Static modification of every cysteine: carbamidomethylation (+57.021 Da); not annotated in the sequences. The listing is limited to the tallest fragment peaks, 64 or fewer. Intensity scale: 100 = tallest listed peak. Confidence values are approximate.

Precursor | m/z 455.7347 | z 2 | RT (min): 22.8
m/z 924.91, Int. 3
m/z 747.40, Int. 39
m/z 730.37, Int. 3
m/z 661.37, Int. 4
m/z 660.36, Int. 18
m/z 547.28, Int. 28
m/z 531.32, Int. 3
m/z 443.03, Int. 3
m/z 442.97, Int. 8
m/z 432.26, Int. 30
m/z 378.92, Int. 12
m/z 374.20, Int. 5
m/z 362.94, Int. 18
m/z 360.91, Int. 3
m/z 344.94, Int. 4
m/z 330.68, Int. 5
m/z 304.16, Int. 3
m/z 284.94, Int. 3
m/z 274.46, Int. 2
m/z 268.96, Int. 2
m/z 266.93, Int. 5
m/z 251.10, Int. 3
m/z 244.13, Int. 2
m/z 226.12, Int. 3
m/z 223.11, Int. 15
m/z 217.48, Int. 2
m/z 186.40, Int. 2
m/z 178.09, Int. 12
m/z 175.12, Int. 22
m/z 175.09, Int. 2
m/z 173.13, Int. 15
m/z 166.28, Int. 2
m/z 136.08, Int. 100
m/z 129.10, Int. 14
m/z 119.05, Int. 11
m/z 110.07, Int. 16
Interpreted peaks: 175.12 (y1 +R), 304.16 (y2 +E), 432.26 (y3 +K), 547.28 (y4 +D), 660.36 (y5 +L), 330.68 (y5++), 747.40 (y6 +S), 374.20 (y6++), 251.10 (b2 +YS), 730.37 (y6-NH3), 223.11 (a2), 244.13 (internal DK), 136.08 (immonium Y)
Suggested sequence: YSLDKER
Reliability: 98%
Theoretical neutral mass: 909.4556 Da
Error: -0.8 ppm
Explained intensity: 65%
Cleavages seen: 6 of 6
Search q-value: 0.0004
Protein match: Thymidine kinase (HMPREF9195_00108, A0AA87NPE2)
Observed mass: 909.455 Da

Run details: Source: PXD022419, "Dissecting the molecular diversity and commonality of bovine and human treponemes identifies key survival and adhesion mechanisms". Recorded for this sample: material: cell pellet. The protease here was trypsin. Acquisition was done on Q Exactive.